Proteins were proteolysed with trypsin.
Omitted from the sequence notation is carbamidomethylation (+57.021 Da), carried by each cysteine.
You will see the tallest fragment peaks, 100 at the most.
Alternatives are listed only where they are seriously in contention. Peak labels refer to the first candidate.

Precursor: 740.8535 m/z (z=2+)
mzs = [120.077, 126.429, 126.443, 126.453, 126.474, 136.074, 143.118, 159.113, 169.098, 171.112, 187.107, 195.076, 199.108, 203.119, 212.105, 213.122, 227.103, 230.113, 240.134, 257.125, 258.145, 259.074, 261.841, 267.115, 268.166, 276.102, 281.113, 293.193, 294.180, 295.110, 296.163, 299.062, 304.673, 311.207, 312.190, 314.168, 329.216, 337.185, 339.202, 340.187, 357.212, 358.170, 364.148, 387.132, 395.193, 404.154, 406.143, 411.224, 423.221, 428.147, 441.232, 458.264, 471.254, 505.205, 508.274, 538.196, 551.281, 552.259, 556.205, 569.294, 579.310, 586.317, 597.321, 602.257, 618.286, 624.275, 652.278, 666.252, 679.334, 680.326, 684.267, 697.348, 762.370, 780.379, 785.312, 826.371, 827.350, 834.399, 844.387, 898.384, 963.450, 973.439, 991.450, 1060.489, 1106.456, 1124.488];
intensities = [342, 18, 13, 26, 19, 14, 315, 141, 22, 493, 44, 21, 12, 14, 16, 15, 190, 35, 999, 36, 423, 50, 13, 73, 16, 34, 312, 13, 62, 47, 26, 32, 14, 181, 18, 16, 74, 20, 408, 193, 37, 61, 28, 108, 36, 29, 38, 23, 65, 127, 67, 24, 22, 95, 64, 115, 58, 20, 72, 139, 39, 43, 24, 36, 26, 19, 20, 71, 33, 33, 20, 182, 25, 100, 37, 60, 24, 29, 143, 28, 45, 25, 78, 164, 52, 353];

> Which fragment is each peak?
143.118  a2
159.113  internal VS-CO
169.098  internal VS-H2O
171.112  b2
187.107  internal VS
199.108  internal PE-CO
227.103  internal PE
230.113  internal TQ
240.134  b3-H2O
257.125  internal QQ
258.145  b3
267.115  internal M(ox)F-CO
276.102  internal QM(ox)
281.113  y2
295.110  internal M(ox)F
329.216  a4
339.202  b4-H2O
340.187  internal PEL
357.212  b4
358.170  internal TQQ
364.148  y3-CH4SO
428.147  y3
441.232  internal PELT
471.254  internal LTQQ
505.205  internal TQQM(ox)
538.196  y4-H2O
556.205  y4
569.294  internal PELTQ
666.252  y5-H2O
684.267  y5
697.348  internal PELTQQ
785.312  y6
834.399  y7-CH4SO
1060.489  y9-CH4SO
1124.488  y9

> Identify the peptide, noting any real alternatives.
AVSVPELTQQM(ox)FD
Match confidence: 0.99

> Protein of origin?
Tubulin beta chain (SMACR_00640, A0A8S8ZB69), residues 237 to 249 (other genes whose proteins hold it: 2).

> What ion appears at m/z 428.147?
m/z 428.147 is assigned as y3, that is, the last 3 residues (MFD), charge 1+.

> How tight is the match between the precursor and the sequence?
Since the calculated m/z is 740.8530, the error works out to +0.6 ppm.